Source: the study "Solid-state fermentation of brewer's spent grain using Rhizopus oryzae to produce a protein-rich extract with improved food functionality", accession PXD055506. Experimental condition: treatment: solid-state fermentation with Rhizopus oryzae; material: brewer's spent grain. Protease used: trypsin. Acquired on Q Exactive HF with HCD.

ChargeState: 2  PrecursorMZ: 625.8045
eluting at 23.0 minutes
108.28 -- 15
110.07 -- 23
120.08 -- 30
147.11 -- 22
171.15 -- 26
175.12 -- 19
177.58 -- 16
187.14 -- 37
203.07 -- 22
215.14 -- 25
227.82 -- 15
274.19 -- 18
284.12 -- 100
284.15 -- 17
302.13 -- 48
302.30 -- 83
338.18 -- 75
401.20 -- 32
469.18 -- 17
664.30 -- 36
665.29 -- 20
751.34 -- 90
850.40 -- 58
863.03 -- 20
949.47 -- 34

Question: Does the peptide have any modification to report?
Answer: No, none.

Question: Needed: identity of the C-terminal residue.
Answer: Residue: arginine (R).

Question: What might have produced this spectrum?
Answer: DSVVVSGGPDYR - high, 99%

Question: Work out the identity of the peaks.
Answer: y1 (175.12), y2 (338.18), y6 (664.30), y7 (751.34), y8 (850.40), y9 (949.47), b2 (203.07), b3 (302.13), b4 (401.20), b3-H2O (284.12)

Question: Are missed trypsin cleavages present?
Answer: No.

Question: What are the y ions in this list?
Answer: y1, y2, y6, y7, y8 and y9.

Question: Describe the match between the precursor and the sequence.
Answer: The expected m/z is 625.8042, making the error +0.5 ppm.